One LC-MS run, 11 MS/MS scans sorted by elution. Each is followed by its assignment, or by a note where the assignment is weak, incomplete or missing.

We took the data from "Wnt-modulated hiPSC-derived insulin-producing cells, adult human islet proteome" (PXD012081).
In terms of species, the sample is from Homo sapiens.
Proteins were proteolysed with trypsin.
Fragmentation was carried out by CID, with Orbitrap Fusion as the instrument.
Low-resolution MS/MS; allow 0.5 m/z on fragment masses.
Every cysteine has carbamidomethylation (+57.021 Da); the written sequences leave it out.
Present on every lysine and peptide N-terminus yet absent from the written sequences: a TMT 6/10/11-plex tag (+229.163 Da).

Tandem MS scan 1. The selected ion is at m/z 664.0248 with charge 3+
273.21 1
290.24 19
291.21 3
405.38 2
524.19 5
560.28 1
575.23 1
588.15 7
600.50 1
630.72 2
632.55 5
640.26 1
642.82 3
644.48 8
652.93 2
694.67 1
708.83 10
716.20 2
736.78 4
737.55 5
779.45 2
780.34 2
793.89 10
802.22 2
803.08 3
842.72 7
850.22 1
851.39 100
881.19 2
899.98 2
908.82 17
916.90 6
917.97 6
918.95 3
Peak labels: y2 at 290.24, y10(2+) at 716.20, b6(2+) at 588.15, b7(2+) at 644.48, b8(2+) at 708.83, b9(2+) at 736.78, b10(2+) at 793.89, b11(2+) at 851.39, b12(2+) at 908.82
ID: SNEKEQLQGLN(deam)DR
Certainty: very strong
Theoretical neutral mass: 1989.0533 Da; Mass error: -0.4 ppm; Intensity explained: 72%; Bond coverage: 8 of 12

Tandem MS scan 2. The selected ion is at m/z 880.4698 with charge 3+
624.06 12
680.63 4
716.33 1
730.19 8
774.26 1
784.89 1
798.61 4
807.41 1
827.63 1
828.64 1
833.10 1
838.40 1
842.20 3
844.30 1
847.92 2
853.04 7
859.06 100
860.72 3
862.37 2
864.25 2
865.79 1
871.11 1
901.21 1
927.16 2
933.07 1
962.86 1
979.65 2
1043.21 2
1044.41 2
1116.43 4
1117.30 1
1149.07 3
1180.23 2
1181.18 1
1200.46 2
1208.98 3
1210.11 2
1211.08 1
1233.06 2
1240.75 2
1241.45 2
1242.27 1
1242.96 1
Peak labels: y19(2+) at 1149.07, b8(2+) at 624.06, b9(2+) at 680.63, b11(2+) at 798.61, b12(2+) at 842.20, b16(2+) at 1044.41
ID: ISGASEKDIVHSGLAYTM(ox)ER as its M+1 isotope
Certainty: very strong
Theoretical neutral mass: 2637.3838 Da; Intensity explained: 14%; Bond coverage: 6 of 19

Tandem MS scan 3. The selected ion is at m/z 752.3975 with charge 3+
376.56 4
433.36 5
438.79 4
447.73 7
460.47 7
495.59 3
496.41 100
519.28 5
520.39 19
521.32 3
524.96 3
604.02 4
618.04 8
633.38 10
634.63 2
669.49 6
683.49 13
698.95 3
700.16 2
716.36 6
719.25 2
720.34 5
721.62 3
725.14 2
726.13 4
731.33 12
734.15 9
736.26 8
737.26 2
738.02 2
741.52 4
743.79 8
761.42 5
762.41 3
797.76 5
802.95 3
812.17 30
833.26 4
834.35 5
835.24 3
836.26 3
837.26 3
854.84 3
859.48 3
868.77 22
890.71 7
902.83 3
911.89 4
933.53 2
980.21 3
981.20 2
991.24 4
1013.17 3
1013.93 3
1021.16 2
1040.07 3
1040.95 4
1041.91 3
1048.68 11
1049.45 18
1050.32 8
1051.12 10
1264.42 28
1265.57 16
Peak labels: y2 at 433.36, y3 at 520.39, y4 at 633.38, y5 at 761.42, y6 at 890.71, y9 at 1264.42, y12(2+) at 933.53, b2 at 519.28, b4(2+) at 496.41, b5 at 1048.68, b6(2+) at 618.04, b7(2+) at 683.49, b9(2+) at 812.17, b10(2+) at 868.77, y3 13C at 521.32, y5 13C at 762.41, y9 13C at 1265.57
ID: CEKN(deam)GWMEQISGK
Certainty: very strong
Theoretical neutral mass: 2254.1695 Da; Mass error: +0.5 ppm; Intensity explained: 57%; Bond coverage: 10 of 12

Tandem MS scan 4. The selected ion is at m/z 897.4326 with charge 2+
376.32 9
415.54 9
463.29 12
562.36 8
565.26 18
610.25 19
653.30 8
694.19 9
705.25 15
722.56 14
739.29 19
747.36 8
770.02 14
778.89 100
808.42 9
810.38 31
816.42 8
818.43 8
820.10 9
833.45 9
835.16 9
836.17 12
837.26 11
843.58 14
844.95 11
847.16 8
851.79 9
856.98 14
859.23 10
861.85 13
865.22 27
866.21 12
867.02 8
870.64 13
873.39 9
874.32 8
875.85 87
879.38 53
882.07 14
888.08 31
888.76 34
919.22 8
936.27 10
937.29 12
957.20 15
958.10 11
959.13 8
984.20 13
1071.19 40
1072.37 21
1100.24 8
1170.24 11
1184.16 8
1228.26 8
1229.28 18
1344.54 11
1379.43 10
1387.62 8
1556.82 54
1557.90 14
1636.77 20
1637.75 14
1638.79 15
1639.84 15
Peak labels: y5 at 565.26, y6 at 694.19, y9 at 1071.19, b3 at 562.36, b5 at 835.16, b6 at 936.27, b8 at 1228.26, b4-NH3 at 705.25, b5-NH3 at 818.43, b6-NH3 at 919.22, prec-H2O(2+) at 888.08, prec-NH3(2+) at 888.76, y9 13C at 1072.37
ID: GQFCLTYESAMTR as its M+1 isotope
Certainty: moderate

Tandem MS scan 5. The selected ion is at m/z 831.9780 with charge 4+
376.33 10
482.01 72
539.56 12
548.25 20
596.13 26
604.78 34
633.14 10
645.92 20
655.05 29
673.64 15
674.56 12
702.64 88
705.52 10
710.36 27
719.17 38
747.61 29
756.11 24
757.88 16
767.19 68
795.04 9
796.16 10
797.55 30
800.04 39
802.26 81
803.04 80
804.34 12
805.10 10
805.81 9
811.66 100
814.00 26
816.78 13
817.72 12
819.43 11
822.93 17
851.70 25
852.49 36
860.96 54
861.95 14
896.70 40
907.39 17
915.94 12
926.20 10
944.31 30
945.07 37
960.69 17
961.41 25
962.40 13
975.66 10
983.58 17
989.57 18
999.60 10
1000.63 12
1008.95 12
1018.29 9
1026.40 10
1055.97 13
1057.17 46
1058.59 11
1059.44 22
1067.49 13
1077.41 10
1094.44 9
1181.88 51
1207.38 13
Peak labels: y1 at 376.33, y5(2+) at 482.01, y10(2+) at 702.64, y11(2+) at 767.19, y14(2+) at 915.94, y15(2+) at 944.31, b9 at 1094.44, b10(2+) at 604.78, b11(2+) at 655.05, b12(2+) at 719.17, b13(2+) at 747.61, b14(2+) at 811.66, b15(2+) at 860.96, b16(2+) at 896.70, b17(2+) at 961.41, b18(2+) at 989.57, b19(2+) at 1018.29, b20(2+) at 1067.49, b22(2+) at 1181.88, y16(2+) or b19-H2O(2+) at 1008.95
ID: SPRPTSAPAITQGQVAEGGVLDASAKK as its M+1 isotope
Certainty: very strong
Theoretical neutral mass: 3322.8817 Da; Intensity explained: 45%; Bond coverage: 14 of 26

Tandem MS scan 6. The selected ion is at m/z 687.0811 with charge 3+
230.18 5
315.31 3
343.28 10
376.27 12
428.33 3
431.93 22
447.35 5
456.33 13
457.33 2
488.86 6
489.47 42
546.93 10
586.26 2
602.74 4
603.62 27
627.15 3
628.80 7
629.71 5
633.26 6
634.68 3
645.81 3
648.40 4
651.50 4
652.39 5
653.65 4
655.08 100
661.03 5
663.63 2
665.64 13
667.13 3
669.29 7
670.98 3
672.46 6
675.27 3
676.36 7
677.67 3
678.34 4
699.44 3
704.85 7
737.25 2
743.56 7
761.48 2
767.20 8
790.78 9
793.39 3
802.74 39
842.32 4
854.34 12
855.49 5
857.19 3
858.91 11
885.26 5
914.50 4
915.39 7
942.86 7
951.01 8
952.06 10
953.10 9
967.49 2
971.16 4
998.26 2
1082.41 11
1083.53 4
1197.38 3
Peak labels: y1 at 376.27, y3(2+) at 431.93, y4(2+) at 489.47, y5(2+) at 546.93, y6(2+) at 603.62, y7(2+) at 661.03, y10(2+) at 802.74, y11(2+) at 858.91, b1 at 343.28, b2 at 456.33, a1 at 315.31, a2 at 428.33, b2 13C at 457.33
ID: LIPVSDIN(deam)DKEK
Certainty: very strong
Theoretical neutral mass: 2058.2181 Da; Mass error: +1.6 ppm; Intensity explained: 35%; Bond coverage: 8 of 11

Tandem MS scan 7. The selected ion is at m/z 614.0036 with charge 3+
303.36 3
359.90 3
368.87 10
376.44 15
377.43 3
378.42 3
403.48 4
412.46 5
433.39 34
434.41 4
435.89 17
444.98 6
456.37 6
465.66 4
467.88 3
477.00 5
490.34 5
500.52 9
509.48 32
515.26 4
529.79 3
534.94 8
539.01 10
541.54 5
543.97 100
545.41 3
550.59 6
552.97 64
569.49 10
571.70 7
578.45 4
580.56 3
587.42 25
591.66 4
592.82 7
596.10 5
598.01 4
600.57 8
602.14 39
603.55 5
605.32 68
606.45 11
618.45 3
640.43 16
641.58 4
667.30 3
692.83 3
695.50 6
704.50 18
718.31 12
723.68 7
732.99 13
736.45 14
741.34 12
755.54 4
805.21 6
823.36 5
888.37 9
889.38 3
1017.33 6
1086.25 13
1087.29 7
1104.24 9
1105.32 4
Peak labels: y1 at 376.44, y2 at 433.39, y3 at 490.34, y4 at 605.32, y5 at 736.45, y5(2+) at 368.87, y6 at 823.36, y9(2+) at 600.57, y11(2+) at 692.83, b2 at 456.37, b3 at 569.49, b4 at 640.43, b5 at 741.34, b6 at 888.37, b7(2+) at 509.48, b8(2+) at 552.97, b9(2+) at 618.45, b11(2+) at 704.50, b12(2+) at 732.99, y4-H2O at 587.42, y5-H2O at 718.31, b6-H2O(2+) at 435.89, b7-H2O(2+) at 500.52, b8-H2O(2+) at 543.97, y1 13C at 377.43, y2 13C at 434.41, y4 13C at 606.45, b4 13C at 641.58, b6 13C at 889.38
ID: LLLATM(ox)ESMN(deam)GGK
Certainty: very strong
Theoretical neutral mass: 1838.9888 Da; Mass error: +0.1 ppm; Intensity explained: 71%; Bond coverage: 11 of 12

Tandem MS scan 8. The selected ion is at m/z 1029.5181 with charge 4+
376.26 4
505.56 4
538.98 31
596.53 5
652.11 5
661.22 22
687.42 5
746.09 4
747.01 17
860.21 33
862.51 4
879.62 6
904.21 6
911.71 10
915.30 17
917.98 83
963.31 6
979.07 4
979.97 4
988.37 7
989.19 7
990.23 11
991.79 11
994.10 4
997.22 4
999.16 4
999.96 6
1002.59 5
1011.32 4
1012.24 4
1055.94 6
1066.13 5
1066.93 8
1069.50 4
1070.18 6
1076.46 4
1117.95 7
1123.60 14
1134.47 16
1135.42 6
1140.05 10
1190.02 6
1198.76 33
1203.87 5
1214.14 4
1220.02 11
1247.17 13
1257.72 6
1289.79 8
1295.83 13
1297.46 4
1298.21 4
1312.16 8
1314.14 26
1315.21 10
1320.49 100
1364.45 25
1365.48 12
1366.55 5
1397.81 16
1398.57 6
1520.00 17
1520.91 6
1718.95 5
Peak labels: y1 at 376.26, y3 at 862.51, y4 at 963.31, y5 at 1076.46, y5(2+) at 538.98, y7 at 1320.49, y7(2+) at 661.22, y9(2+) at 747.01, y11 at 1718.95, y13(2+) at 988.37, y15(2+) at 1066.93, y16(2+) at 1140.05, y24(3+) at 1123.60, y26(3+) at 1220.02, b4 at 746.09, b6 at 860.21, b10 at 1364.45, b13(2+) at 991.79, b15(2+) at 1070.18, b16(2+) at 1134.47, b17(2+) at 1198.76, b18(2+) at 1247.17, b21(2+) at 1397.81, b23(2+) at 1520.00, b14-H2O(2+) at 1011.32, y18-H2O(3+) or y18-NH3(3+) at 911.71, y18(3+) or b12(2+) at 917.98, b10 13C at 1365.48
ID: NICEGGEEMDNKFGVEQPEGDEDLTKEK as its M+1 isotope
Certainty: very strong
Theoretical neutral mass: 4113.0330 Da; Intensity explained: 69%; Bond coverage: 16 of 27

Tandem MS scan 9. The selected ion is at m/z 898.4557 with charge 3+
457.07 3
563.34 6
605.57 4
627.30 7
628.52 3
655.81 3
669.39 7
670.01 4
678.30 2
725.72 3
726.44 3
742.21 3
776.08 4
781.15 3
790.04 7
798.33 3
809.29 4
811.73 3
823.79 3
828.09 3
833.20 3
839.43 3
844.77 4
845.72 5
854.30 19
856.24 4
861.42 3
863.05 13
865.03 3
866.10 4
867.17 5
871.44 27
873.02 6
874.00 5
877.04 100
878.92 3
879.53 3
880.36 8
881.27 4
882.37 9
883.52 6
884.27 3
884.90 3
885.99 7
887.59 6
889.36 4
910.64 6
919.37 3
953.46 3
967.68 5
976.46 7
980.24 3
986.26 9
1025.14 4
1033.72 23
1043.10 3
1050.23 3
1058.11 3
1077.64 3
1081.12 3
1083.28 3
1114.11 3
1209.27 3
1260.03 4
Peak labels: y5 at 627.30, y8 at 986.26, y11(2+) at 678.30, b5 at 839.43, b6 at 953.46, b12(2+) at 854.30, b15(2+) at 1033.72
ID: REPQVNQQQLQQLMDM(ox)GFTR as its M+1 isotope
Certainty: strong
Theoretical neutral mass: 2691.3424 Da; Intensity explained: 16%; Bond coverage: 5 of 19

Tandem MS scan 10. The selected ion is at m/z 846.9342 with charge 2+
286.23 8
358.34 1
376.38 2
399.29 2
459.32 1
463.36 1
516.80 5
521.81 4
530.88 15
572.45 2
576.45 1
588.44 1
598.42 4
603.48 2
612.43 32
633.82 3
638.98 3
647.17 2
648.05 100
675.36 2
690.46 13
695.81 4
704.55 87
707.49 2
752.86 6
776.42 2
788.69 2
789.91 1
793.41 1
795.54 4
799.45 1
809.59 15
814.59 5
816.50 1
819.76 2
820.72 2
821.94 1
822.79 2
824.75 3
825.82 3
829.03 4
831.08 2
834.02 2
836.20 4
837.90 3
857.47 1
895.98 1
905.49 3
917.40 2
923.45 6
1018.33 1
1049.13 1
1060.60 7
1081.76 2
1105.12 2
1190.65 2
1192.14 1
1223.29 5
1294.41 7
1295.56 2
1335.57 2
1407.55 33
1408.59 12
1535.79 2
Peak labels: y3 at 286.23, y4 at 399.29, y11 at 1335.57, b4 at 836.20, b5 at 923.45, b6 at 1060.60, b6(2+) at 530.88, b7 at 1223.29, b7(2+) at 612.43, b8 at 1294.41, b8(2+) at 648.05, b9 at 1407.55, b9(2+) at 704.55, b10(2+) at 752.86, b11(2+) at 809.59, b3-NH3 at 690.46, b5-H2O at 905.49, prec-H2O(2+) at 837.90, b8 13C at 1295.56, b9 13C at 1408.59
ID: QWYESHYALPLG
Certainty: very strong
Theoretical neutral mass: 1691.8510 Da; Mass error: +1.7 ppm; Intensity explained: 79%; Bond coverage: 9 of 11

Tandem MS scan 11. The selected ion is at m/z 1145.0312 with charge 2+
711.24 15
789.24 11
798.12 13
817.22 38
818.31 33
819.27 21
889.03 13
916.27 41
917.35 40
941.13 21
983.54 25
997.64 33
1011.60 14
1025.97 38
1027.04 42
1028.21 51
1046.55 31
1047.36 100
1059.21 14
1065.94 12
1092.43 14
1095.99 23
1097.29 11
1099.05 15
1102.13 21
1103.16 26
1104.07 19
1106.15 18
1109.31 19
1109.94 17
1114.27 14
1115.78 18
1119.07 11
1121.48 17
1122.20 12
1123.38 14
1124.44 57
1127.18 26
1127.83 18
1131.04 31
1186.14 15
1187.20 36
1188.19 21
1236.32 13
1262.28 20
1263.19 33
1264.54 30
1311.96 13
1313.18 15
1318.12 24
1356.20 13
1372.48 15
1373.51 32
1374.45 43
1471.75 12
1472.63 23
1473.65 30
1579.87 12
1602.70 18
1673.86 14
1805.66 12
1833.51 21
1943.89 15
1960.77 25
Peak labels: y5 at 711.24, y10 at 1372.48, y11 at 1471.75, b5 at 817.22, b10-H2O at 1472.63, b10-NH3 at 1473.65, b6 or y14(2+) at 916.27
ID: VQCAEVWCPMSPEFYR as its M+1 isotope
Certainty: weak